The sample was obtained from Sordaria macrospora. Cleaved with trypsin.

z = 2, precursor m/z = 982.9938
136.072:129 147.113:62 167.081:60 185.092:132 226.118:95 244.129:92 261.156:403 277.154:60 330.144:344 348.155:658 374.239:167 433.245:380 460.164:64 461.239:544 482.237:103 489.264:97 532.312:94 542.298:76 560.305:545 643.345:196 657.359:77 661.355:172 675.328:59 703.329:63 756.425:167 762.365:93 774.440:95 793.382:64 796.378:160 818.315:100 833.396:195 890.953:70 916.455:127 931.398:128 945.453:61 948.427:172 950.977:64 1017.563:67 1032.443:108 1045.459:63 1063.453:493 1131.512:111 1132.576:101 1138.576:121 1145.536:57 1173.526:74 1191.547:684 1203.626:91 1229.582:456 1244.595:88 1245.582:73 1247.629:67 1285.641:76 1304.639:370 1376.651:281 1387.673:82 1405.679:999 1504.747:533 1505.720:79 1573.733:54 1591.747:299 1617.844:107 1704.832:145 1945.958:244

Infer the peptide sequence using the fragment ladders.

Neutral mass 1963.973 Da (precursor m/z 982.9938, 2+).

Take water plus a proton (19.018) as the start and read the y series from the C-terminus:
y1 147.113: +128.095 = K
y2 261.156: +114.043 = N
y3 374.239: +113.083 = L/I
y4 489.264: +115.025 = D
y? 675.328: +186.064 = a mass that would fit W, or A + D, or E + G
y? 762.365: +87.037 = S
y? 833.396: +71.031 = A
y? 948.427: +115.031 = D
y? 1063.453: +115.026 = D
y? 1191.547: +128.094 = K
y? 1304.639: +113.092 = L/I
y? 1504.747: +200.108 = a mass that would fit L/I + S, or T + V
y? 1617.844: +113.097 = L/I
Gap between the last y ion and the whole peptide (MH+): 347.14 = an open gap

In the b series, reading runs from the N-terminus and begins at a proton (1.007):
b2 185.092: +184.085 = a mass that would fit P + S
b3 348.155: +163.063 = Y
b4 461.239: +113.084 = L/I
b5 560.305: +99.066 = V
b6 661.355: +101.050 = T
b7 774.440: +113.085 = L/I
b9 1017.563: +243.123 = a mass that would fit D + K, or R + S
b? 1203.626: +186.063 = a mass that would fit W, or A + D, or E + G
b? 1405.679: +202.053 = a mass that would fit D + S
b? 1591.747: +186.068 = a mass that would fit W, or A + D, or E + G
b? 1704.832: +113.085 = L/I
From the last b ion to the whole peptide (MH+, less water): 242.14 = a mass that would fit E + L/I, or K + N

Between the cleavages of b 1405.679 and y 675.328, by the precursor mass: 115.02 = D
Between the cleavages of b 1405.679 and y 489.264, by the precursor mass: 71.04 = A

That gives [gap 184.085]YLVTLKDDASDADLNK; these steps do not settle the rest. L stands for leucine or isoleucine, which have the same mass.

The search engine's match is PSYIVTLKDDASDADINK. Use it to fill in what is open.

PS accounts for the 184.085 gap (calc. 184.085).
The whole peptide comes to 1963.974 Da, against 1963.973 measured.

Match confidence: almost certain
Marked peaks: b13+ (1405.679) | y11+ (1191.547) | b3+ (348.155) | b5+ (560.305) | b4+ (461.239) | y14+ (1504.747) | y10+ (1063.453) | y2+ (261.156) | a4+ (433.245) | y12+ (1304.639) | b3-H2O+ (330.144) | b15+ (1591.747) | b6-H2O+ (643.345) | y8+ (833.396) | b6+ (661.355) | y9+ (948.427) | y3+ (374.239) | b7-H2O+ (756.425) | b15++ (796.378) | b16+ (1704.832) | b2+ (185.092) | y9-NH3+ (931.398) | y15+ (1617.844) | y4+ (489.264) | b7+ (774.440) | a5+ (532.312) | y7+ (762.365) | y2-NH3+ (244.129) | b11+ (1203.626) | b13-H2O+ (1387.673) | b5-H2O+ (542.298) | y11-H2O+ (1173.526) | y16++ (890.953) | b9+ (1017.563) | y1+ (147.113) | YI internal (277.154) | b2-H2O+ (167.081) | y6+ (675.328) | b15-H2O+ (1573.733)